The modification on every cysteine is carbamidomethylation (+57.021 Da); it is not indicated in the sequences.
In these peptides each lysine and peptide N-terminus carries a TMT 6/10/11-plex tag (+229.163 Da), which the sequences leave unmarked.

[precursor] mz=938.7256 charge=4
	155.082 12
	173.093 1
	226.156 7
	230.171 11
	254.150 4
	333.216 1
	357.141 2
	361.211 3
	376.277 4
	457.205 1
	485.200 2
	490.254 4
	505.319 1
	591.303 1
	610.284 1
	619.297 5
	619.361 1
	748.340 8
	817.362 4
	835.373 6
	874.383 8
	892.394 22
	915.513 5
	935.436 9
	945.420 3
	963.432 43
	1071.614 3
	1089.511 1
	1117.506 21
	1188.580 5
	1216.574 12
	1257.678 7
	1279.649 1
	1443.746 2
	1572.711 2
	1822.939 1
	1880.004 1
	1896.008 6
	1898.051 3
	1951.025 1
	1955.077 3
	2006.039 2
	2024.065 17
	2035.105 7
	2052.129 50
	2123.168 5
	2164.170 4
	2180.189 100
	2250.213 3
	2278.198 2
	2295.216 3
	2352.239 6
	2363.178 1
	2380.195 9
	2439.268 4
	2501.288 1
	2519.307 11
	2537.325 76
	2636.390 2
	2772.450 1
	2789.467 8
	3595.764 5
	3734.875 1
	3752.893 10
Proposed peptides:
#1 MEEESGAPGVPSGN[Deamidated]GAPGPKGEGERPAQNEK (0.98)
Modified residues: deamidation on N14
Elemental formula: C149[13C]12H258N41[15N]3O56S
Calculated mass: 3750.8728 Da
Explained intensity: 73%
Bonds covered: 24 of 30
Measured neutral mass: 3750.873 Da
Residues whose order the peaks leave open: P8-G9, P19-K20, G21-E22, G23-E24, P26-Q28
Annotation: {"155.082": "internal PG", "230.171": "cleaved tag", "254.150": "internal PGV", "333.216": "a1", "357.141": "internal PSGN[Deamidated]", "361.211": "b1", "376.277": "y1", "485.200": "internal PSGN[Deamidated]GA", "490.254": "b2", "505.319": "y2", "591.303": "a3", "619.297": "b3", "619.361": "y3", "748.340": "b4", "817.362": "b5-H2O", "835.373": "b5", "874.383": "b6-H2O", "892.394": "b6", "915.513": "y6", "935.436": "a7", "945.420": "b7-H2O", "963.432": "b7", "1071.614": "y7", "1089.511": "a9", "1117.506": "b9", "1188.580": "a10", "1216.574": "b10", "1257.678": "y9", "1443.746": "y11", "1572.711": "b14", "1898.051": "y13", "1955.077": "y14", "2035.105": "y15-NH3", "2052.129": "y15", "2123.168": "y16", "2180.189": "y17", "2278.198": "y18-NH3", "2295.216": "y18", "2352.239": "y19", "2439.268": "y20", "2519.307": "y21-NH3", "2772.450": "y24-NH3", "2789.467": "y24"}

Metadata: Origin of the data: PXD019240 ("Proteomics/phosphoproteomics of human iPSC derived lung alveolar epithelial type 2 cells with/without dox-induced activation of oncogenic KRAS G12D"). Material from Homo sapiens was analysed. Recorded for this sample: strain: iPSC line with NKX2-1 GFP and SFTPC tdTomato reporters; material: iPSC-derived alveolar epithelial type 2 cells; genotype: doxycycline-inducible KRAS G12D in AAVS1; extract: whole proteome; tmt mix: doxycycline vs vehicle. Protease: trypsin. Data were collected on Q Exactive HF-X. Fragment peaks have been charge-reduced to 1+ wherever their charge could be determined.